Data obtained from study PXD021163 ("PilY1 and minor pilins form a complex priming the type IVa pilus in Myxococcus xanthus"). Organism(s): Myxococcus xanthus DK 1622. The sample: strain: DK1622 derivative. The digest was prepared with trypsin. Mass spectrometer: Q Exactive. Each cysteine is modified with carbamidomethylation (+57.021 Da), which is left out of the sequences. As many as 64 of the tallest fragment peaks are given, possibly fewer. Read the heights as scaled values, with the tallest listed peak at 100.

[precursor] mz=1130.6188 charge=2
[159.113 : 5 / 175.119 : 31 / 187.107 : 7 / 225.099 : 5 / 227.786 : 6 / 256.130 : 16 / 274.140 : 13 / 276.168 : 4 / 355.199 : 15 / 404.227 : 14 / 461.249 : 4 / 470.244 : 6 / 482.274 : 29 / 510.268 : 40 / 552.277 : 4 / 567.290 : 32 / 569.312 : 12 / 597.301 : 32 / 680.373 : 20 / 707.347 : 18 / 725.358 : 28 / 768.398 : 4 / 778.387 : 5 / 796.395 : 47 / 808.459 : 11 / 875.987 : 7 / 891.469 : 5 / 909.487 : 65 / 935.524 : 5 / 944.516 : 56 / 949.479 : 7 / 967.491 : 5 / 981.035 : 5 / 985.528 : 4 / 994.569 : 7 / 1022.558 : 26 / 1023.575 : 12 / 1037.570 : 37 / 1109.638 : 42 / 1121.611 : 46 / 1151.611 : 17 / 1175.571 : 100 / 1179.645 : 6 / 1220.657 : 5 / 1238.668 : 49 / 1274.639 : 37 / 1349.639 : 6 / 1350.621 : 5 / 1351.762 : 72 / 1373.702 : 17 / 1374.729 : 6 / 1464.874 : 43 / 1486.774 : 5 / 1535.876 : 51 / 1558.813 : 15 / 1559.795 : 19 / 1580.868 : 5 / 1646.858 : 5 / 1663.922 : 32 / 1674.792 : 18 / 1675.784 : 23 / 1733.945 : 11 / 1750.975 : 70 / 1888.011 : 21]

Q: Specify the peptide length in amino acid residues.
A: 21 amino acid residues.

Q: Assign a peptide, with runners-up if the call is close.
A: SVSVHSQAIIESLTKIYGATR (very strong, 99%)

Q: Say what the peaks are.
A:
  159.113 a2
  175.119 y1
  187.107 b2
  225.099 internal HS
  256.130 b3-H2O
  274.140 b3
  276.168 y2
  355.199 b4-H2O
  404.227 y4
  482.274 a5
  510.268 b5
  567.290 y5
  597.301 b6
  680.373 y6
  707.347 b7-H2O
  725.358 b7
  768.398 a8
  778.387 b8-H2O
  796.395 b8
  808.459 y7
  875.987 y16++
  891.469 b9-H2O
  909.487 b9
  935.524 y17-H2O++
  944.516 y17++
  985.528 y18-NH3++
  994.569 a10
  1022.558 b10
  1037.570 y19++
  1109.638 y10
  1121.611 prec-H2O++
  1151.611 b11
  1220.657 y11-H2O
  1238.668 y11
  1351.762 y12
  1535.876 y14
  1580.868 b15
  1663.922 y15
  1733.945 y16-NH3
  1750.975 y16
  1888.011 y17
Apparently also in the isolation window: LTDSPVCLVVPEGGSPAYLER (2+), giving y9 949.479, y11 1175.571, y12 1274.639, y13 1373.702